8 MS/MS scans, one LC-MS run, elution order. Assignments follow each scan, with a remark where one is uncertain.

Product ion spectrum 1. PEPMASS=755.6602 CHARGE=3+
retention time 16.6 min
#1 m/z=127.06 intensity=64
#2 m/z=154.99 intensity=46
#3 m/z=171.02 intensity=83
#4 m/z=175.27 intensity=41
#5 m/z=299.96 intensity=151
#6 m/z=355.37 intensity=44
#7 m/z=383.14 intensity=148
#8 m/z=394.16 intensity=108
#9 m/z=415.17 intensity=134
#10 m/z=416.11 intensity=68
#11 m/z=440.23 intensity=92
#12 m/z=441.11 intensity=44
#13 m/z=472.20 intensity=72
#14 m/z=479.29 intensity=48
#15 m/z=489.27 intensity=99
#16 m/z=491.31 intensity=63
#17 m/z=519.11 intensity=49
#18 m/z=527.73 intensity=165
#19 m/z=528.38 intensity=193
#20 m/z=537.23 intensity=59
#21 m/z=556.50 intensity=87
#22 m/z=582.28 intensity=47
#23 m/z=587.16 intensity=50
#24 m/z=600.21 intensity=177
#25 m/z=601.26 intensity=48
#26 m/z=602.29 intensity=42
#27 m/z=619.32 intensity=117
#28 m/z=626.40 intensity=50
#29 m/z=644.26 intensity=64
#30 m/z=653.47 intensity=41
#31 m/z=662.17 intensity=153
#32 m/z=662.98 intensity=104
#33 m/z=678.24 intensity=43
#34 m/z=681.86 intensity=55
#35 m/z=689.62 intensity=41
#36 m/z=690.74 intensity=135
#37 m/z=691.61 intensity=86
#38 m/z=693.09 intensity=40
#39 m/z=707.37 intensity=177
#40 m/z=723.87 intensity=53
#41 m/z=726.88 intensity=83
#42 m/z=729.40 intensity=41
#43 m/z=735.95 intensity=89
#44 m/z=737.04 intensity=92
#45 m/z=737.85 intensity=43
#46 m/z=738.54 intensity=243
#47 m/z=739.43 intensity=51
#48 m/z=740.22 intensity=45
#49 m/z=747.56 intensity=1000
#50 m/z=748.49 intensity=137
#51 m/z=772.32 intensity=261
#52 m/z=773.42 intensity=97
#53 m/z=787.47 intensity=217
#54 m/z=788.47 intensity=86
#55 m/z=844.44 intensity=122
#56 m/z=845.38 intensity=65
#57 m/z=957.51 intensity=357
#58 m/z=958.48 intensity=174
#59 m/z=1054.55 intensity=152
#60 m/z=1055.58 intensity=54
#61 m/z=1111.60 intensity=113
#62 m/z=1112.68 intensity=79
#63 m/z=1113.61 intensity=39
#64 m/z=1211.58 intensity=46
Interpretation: no peptide assigned

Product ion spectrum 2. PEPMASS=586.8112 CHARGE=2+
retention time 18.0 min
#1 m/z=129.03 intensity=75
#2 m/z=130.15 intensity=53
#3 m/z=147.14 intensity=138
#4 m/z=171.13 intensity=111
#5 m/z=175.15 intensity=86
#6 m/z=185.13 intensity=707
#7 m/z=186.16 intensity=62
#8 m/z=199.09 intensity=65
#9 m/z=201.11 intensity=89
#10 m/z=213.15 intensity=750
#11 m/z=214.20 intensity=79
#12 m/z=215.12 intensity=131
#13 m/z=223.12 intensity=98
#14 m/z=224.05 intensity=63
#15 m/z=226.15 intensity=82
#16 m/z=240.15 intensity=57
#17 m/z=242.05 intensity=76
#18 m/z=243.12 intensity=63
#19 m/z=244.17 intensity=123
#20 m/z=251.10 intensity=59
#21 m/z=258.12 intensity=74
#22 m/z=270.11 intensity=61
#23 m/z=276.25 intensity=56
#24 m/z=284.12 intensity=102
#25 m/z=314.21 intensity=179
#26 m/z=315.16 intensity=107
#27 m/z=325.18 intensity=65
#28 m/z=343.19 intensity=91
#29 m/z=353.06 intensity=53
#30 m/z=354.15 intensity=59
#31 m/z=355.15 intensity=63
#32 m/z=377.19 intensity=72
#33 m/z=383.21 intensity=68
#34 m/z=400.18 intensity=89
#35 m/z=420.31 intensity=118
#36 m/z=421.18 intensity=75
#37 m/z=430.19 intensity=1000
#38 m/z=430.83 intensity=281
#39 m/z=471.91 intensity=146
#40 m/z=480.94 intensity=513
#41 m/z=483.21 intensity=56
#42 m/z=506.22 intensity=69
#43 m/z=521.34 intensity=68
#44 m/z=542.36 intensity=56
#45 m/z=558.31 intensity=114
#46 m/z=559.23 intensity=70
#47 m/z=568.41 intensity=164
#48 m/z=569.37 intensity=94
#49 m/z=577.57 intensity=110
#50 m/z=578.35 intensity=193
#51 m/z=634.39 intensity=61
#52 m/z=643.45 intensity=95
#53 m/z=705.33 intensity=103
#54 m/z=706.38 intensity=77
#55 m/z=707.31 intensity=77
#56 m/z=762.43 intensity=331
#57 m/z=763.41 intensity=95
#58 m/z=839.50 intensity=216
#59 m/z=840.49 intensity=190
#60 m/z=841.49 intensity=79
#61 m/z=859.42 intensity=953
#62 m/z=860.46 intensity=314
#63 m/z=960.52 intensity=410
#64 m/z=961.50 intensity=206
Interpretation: LVTPGAQETEK, 99%
Peak labels: 147.14 -> y1 +K, 276.25 -> y2 +E, 377.19 -> y3 +T, 506.22 -> y4 +E, 634.39 -> y5 +Q, 705.33 -> y6 +A, 762.43 -> y7 +G, 859.42 -> y8 +P, 430.19 -> y8++, 960.52 -> y9 +T, 480.94 -> y9++, 213.15 -> b2 +LV, 314.21 -> b3 +T, 129.03 -> y1-H2O, 258.12 -> y2-H2O, 471.91 -> y9-H2O++, 521.34 -> b6-H2O, 185.13 -> a2, 383.21 -> a4, 763.41 -> y7 M+1, 860.46 -> y8 M+1, 961.50 -> y9 M+1

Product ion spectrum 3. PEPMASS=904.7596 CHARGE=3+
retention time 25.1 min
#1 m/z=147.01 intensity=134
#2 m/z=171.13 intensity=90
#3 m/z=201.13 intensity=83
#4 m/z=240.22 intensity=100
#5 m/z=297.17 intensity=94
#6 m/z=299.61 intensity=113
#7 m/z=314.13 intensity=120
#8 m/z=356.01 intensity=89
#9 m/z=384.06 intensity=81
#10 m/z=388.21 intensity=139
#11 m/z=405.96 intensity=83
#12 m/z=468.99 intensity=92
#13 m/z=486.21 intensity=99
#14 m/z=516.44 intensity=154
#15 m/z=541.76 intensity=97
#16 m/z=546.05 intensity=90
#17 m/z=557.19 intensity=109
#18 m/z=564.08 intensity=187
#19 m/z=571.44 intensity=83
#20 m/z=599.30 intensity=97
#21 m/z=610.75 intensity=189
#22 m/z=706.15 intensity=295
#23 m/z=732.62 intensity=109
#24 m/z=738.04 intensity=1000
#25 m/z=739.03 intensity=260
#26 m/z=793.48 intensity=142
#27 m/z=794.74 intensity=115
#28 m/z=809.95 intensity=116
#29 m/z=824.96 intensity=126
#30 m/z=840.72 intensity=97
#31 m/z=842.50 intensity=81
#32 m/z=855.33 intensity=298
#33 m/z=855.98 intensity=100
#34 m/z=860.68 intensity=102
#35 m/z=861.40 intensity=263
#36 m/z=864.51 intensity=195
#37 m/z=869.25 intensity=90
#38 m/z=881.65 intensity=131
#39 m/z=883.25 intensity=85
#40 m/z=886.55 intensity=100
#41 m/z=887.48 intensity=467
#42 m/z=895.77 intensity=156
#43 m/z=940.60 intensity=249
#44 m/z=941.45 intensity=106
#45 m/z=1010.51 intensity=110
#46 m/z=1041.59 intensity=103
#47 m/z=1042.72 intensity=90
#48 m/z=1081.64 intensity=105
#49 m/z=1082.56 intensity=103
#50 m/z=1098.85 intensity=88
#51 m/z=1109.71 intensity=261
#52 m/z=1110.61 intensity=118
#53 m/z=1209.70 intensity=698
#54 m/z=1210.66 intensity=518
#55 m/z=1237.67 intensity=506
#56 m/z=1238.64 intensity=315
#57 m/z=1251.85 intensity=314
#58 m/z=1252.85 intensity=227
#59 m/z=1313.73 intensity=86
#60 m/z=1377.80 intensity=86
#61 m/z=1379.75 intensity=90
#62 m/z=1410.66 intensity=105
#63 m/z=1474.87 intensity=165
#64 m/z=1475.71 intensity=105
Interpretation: QEVREPAPCVQPPTVEANAM[Oxidation]Q[Deamidated]TGDK, 40%; or QEVREPAPCVQPPTVEAN[Deamidated]AM[Oxidation]QTGDK, 25%
Peak labels, assuming the first: 147.01 -> y1 +K, 738.04 -> y14++, 405.96 -> b7++, 1010.51 -> b9 +PC, 1109.71 -> b10 +V, 1237.67 -> b11 +Q, 240.22 -> b2-H2O, 1209.70 -> a11, 793.48 -> b7-NH3 or y15-H2O++, 1081.64 -> y10 or a10, 1110.61 -> b10 M+1, 1238.64 -> b11 M+1

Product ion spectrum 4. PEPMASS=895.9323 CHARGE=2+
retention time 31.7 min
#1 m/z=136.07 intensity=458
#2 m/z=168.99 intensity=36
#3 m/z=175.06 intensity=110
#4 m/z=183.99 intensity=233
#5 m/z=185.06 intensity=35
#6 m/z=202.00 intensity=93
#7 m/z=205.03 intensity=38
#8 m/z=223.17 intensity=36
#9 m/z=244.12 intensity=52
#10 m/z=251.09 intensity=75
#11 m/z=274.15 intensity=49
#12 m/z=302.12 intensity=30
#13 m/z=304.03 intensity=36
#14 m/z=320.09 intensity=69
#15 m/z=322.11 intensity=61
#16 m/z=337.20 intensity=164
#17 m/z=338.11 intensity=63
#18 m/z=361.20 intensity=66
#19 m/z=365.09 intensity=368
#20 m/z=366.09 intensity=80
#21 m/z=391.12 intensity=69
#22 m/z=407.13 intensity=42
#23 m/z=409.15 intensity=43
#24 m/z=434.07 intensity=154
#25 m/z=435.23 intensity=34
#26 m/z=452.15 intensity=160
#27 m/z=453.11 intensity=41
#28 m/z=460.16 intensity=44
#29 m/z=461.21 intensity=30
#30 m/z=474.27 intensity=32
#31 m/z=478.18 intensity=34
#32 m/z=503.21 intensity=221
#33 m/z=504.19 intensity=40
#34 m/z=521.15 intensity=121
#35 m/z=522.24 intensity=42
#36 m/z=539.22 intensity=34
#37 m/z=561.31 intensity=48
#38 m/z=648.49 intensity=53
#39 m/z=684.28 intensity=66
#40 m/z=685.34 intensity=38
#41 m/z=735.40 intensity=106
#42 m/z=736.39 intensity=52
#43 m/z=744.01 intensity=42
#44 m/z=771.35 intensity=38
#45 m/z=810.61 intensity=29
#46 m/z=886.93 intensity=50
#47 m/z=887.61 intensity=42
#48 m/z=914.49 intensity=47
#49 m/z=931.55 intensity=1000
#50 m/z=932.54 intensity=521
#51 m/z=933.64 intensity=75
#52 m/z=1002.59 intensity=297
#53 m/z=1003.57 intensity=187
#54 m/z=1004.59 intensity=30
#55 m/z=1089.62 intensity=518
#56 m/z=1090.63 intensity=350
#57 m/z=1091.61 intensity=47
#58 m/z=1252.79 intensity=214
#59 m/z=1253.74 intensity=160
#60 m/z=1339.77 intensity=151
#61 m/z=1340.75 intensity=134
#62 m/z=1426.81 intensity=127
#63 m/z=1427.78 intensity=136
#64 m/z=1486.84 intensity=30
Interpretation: [Carbamyl]-SAYSSYSAPVSSSLSVR, 90%
Peak labels: 175.06 -> y1 +R, 274.15 -> y2 +V, 361.20 -> y3 +S, 474.27 -> y4 +L, 561.31 -> y5 +S, 648.49 -> y6 +S, 735.40 -> y7 +S, 931.55 -> y9 +PV, 1002.59 -> y10 +A, 1089.62 -> y11 +S, 1252.79 -> y12 +Y, 1339.77 -> y13 +S, 1426.81 -> y14 +S, 202.00 -> b2 +[Carbamyl]-SA, 365.09 -> b3 +Y, 452.15 -> b4 +S, 539.22 -> b5 +S, 914.49 -> y9-NH3, 183.99 -> b2-H2O, 434.07 -> b4-H2O, 521.15 -> b5-H2O, 684.28 -> b6-H2O, 771.35 -> b7-H2O, 337.20 -> a3, 886.93 -> prec-H2O++, 136.07 -> imm Y, 366.09 -> b3 M+1, 435.23 -> b4-H2O M+1, 453.11 -> b4 M+1, 522.24 -> b5-H2O M+1, 685.34 -> b6-H2O M+1, 736.39 -> y7 M+1, 932.54 -> y9 M+1, 1003.57 -> y10 M+1, 1090.63 -> y11 M+1, 1253.74 -> y12 M+1, 1340.75 -> y13 M+1, 1427.78 -> y14 M+1

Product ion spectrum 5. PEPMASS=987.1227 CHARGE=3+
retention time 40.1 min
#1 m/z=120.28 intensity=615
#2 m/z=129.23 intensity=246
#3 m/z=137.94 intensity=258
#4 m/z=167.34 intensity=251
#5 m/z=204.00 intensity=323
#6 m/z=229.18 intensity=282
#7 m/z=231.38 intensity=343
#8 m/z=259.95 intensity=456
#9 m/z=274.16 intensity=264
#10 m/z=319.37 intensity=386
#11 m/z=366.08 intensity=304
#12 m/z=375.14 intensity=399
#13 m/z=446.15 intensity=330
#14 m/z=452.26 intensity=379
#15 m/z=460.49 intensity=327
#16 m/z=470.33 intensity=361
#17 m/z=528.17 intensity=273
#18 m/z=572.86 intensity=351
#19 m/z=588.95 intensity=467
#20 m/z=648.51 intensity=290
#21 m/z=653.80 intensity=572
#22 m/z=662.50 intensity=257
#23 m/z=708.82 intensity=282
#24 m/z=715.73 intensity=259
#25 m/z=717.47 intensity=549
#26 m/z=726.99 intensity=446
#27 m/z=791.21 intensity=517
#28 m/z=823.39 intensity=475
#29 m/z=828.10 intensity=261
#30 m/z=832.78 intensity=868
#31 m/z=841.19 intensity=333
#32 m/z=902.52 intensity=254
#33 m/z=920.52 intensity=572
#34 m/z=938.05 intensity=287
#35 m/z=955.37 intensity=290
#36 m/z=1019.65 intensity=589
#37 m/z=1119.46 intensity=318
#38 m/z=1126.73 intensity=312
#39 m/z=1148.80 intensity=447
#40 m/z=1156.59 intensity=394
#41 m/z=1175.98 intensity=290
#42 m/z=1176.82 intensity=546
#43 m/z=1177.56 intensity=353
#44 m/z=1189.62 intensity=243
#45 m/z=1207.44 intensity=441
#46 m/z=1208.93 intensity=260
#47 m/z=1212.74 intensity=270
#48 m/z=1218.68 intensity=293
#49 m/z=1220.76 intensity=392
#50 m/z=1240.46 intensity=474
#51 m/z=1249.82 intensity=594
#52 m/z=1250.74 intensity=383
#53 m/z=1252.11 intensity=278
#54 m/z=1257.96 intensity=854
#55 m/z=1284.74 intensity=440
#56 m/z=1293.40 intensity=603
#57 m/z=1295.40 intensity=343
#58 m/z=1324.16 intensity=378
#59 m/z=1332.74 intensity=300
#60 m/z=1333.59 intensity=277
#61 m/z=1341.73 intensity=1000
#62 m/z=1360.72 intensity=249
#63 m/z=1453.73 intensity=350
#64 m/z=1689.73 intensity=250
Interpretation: [Carbamyl]-SFPAYYTSHVQEEQTEVEETIEATK, 85%
Peak labels: 319.37 -> y3 +ATK, 662.50 -> y6 +TIE, 920.52 -> y8 +EE, 1019.65 -> y9 +V, 1148.80 -> y10 +E, 1249.82 -> y11 +T, 1175.98 -> y20++, 1257.96 -> y21++ +Y, 1293.40 -> y22++ +A, 1341.73 -> y23++ +P, 375.14 -> b3 +[Carbamyl]-SFP, 446.15 -> b4 +A, 1453.73 -> b12, 129.23 -> y1-H2O, 902.52 -> y8-H2O, 1360.72 -> y12-NH3, 1332.74 -> y23-H2O++, 938.05 -> y24-H2O+++, 120.28 -> imm F, 1250.74 -> y11 M+1

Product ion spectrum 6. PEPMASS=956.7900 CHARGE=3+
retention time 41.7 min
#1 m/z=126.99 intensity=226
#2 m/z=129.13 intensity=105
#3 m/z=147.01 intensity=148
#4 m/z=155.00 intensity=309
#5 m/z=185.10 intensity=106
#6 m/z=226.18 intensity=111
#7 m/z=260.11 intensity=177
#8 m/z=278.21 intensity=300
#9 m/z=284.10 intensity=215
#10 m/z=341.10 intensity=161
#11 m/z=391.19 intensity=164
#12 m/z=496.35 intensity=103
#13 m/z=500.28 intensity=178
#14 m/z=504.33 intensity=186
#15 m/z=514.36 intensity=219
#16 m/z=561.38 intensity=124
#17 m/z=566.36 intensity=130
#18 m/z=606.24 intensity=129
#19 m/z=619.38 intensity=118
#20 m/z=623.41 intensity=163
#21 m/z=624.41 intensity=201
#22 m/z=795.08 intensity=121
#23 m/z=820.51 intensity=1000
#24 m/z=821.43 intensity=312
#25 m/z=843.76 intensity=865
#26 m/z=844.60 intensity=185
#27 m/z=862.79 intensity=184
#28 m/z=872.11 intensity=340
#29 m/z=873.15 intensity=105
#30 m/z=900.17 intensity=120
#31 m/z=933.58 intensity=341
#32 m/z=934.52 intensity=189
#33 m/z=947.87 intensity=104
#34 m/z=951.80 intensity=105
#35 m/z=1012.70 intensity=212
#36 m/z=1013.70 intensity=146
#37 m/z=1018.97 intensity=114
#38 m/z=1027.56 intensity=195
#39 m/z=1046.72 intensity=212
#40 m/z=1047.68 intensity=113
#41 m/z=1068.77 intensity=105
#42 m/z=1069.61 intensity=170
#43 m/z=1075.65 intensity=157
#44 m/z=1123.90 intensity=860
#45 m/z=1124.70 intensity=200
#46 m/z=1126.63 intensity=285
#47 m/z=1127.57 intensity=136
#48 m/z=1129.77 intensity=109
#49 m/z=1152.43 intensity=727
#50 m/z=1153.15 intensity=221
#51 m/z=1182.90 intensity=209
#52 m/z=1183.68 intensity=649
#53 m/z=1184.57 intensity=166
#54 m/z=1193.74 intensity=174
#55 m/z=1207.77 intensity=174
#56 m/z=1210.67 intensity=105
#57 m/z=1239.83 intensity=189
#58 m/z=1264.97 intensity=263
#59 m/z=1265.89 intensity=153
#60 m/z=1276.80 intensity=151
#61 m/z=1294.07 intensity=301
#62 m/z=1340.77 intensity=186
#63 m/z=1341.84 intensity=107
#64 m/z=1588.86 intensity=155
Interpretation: GPEGPQGPP[Oxidation]GHVGPP[Oxidation]GPDECEILDIIMK, 65%
Peak labels: 278.21 -> y2 +MK, 391.19 -> y3 +I, 504.33 -> y4 +I, 619.38 -> y5 +D, 1588.86 -> y14, 795.08 -> y14++, 872.11 -> y16++ +GP, 1018.97 -> y19++ +GHV, 1123.90 -> y21++ +PP[Oxidation], 1152.43 -> y22++ +G, 1264.97 -> y24++ +PQ, 155.00 -> b2 +GP, 284.10 -> b3 +E, 341.10 -> b4 +G, 566.36 -> b6 +PQ, 623.41 -> b7 +G, 1027.56 -> b11, 514.36 -> b11++, 1126.63 -> b12 +V, 947.87 -> b20++, 1012.70 -> b21++ +E, 1239.83 -> b25++, 129.13 -> y1-H2O, 260.11 -> y2-H2O, 606.24 -> b7-NH3, 843.76 -> y15++ or y24+++, 1127.57 -> b12 M+1

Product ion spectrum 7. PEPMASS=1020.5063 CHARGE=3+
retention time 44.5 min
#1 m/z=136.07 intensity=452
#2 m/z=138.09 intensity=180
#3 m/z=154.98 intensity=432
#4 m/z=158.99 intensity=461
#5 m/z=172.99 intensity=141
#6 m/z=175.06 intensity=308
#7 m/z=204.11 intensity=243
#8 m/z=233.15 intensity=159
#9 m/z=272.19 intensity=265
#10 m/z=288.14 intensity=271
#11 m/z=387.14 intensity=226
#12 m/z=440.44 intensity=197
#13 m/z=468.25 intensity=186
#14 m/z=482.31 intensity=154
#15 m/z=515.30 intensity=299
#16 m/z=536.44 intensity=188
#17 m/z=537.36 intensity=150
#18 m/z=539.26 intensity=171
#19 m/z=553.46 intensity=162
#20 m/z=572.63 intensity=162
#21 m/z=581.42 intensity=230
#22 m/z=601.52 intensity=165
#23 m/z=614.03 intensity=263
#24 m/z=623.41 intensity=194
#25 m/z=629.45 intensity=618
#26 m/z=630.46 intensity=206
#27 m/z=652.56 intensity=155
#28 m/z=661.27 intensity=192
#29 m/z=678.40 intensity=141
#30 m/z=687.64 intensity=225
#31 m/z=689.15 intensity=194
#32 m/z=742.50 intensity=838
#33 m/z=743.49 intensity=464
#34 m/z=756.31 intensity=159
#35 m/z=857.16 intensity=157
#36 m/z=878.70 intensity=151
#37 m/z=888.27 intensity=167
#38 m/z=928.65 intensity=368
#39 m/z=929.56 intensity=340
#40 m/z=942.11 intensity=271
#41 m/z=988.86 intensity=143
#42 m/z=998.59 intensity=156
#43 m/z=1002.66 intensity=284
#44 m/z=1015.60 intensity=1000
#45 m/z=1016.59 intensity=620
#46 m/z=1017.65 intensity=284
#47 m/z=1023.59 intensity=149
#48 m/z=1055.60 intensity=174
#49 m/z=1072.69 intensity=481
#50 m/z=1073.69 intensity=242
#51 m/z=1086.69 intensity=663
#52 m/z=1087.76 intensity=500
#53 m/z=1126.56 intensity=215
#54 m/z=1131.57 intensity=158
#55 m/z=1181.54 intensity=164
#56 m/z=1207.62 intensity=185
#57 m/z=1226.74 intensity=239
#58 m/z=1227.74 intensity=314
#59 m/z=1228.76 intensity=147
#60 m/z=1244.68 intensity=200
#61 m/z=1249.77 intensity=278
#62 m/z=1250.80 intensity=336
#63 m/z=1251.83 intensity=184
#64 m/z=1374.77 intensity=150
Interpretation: LGTMEELANLATFLCSDYASWINGAVIR isolated at M+1, 99%
Peak labels: 175.06 -> y1 +R, 288.14 -> y2 +I, 387.14 -> y3 +V, 515.30 -> y5 +GA, 629.45 -> y6 +N, 742.50 -> y7 +I, 928.65 -> y8 +W, 1015.60 -> y9 +S, 1086.69 -> y10 +A, 1249.77 -> y11 +Y, 272.19 -> b3 +LGT, 661.27 -> b6 +MEE, 1072.69 -> b10, 1244.68 -> b12 +AT, 998.59 -> y9-NH3, 756.31 -> b7-H2O, 1055.60 -> b10-NH3, 1126.56 -> b11-NH3, 1226.74 -> b12-H2O, 1374.77 -> b13-NH3, 136.07 -> imm Y, 158.99 -> imm W, 630.46 -> y6 M+1, 743.49 -> y7 M+1, 1016.59 -> y9 M+1, 1073.69 -> b10 M+1, 1087.76 -> y10 M+1

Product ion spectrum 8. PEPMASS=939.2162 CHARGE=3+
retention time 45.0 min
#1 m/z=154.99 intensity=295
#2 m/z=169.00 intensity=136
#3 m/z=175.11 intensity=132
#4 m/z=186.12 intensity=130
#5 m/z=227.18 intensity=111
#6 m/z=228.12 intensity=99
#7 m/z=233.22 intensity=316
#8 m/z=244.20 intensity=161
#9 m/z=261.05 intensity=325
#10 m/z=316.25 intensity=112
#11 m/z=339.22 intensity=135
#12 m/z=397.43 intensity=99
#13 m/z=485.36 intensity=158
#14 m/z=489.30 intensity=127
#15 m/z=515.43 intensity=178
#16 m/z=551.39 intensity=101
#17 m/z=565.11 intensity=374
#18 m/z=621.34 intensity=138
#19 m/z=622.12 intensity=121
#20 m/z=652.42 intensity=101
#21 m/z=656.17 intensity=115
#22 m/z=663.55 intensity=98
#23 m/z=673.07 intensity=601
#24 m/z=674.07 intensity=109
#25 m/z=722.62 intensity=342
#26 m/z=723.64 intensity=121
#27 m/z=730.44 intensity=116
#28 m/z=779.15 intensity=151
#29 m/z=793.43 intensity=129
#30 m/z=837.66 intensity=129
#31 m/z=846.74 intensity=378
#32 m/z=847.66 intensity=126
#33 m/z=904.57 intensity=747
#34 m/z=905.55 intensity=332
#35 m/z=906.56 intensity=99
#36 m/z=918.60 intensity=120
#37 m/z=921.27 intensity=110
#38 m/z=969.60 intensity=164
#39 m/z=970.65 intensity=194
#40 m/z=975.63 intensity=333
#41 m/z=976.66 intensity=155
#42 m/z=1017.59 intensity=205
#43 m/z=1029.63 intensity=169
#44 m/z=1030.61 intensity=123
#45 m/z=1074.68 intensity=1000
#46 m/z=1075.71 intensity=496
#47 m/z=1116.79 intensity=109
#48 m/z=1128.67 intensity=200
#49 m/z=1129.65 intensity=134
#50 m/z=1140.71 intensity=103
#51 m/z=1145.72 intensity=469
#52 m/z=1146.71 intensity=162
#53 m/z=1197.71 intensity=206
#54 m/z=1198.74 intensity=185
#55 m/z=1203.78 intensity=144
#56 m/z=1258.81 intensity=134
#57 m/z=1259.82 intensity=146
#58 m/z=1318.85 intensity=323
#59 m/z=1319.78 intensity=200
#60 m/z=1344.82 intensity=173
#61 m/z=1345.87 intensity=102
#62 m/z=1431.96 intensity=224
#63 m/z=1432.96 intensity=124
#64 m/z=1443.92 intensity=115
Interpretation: TRLPYVALDVICVLLAGLPFAILTSR isolated at M+1, 99%
Peak labels: 175.11 -> y1 +R, 904.57 -> y8, 1017.59 -> y9 +L, 1074.68 -> y10 +G, 1145.72 -> y11 +A, 1258.81 -> y12 +L, 186.12 -> b3++ +TRL, 316.25 -> b5++ +PY, 730.44 -> b6 +V, 1029.63 -> b9 +ALD, 515.43 -> b9++, 1128.67 -> b10 +V, 565.11 -> b10++, 621.34 -> b11++ +I, 1344.82 -> b12 +C, 673.07 -> b12++, 1443.92 -> b13 +V, 722.62 -> b13++, 779.15 -> b14++ +L, 244.20 -> y2-H2O, 905.55 -> y8 M+1, 1030.61 -> b9 M+1, 1075.71 -> y10 M+1, 1129.65 -> b10 M+1, 1146.71 -> y11 M+1, 1345.87 -> b12 M+1

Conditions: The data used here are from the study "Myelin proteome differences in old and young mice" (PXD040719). The sample was obtained from Mus musculus. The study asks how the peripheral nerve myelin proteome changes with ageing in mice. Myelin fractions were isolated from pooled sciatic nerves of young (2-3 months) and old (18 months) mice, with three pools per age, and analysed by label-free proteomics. Sample details: strain: C57BL/6J; material: sciatic nerve myelin fraction (pooled nerves); extract: myelin isolated by sucrose gradient ultracentrifugation. The proteins had been digested by trypsin. Acquisition details: instrument Orbitrap Fusion Lumos, fragmentation HCD. Fragments were measured at unit resolution, so match them within 0.5 m/z.